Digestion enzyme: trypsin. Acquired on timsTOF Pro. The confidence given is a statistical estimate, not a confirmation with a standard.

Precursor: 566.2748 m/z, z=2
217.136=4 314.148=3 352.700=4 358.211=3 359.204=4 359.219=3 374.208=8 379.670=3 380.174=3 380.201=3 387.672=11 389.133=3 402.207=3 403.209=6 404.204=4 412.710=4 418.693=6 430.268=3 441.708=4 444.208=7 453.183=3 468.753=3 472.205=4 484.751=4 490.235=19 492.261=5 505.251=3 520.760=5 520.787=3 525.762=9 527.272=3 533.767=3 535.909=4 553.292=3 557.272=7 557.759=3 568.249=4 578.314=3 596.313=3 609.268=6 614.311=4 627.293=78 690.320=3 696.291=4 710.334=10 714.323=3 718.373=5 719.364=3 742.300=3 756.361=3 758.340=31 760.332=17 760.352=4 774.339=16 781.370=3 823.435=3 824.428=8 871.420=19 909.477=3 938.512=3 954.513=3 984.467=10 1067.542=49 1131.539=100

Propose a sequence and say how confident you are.
M(ox)LLMHSNNR
Est. probability: 0.95
Runners-up: none in contention

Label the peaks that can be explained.
| m/z | ion |
|---|---|
| 314.148 | y5^2+ |
| 358.211 | internal LLM |
| 374.208 | b3 |
| 379.670 | y6^2+ |
| 403.209 | y3 |
| 453.183 | internal HSNN |
| 490.235 | y4 |
| 505.251 | b4 |
| 557.272 | parent-18^2+ |
| 557.759 | parent-17^2+ |
| 627.293 | y5 |
| 758.340 | y6 |
| 871.420 | y7 |
| 1131.539 | parent |

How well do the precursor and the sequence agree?
Referenced to the computed m/z of 566.2735, the error is +2.3 ppm.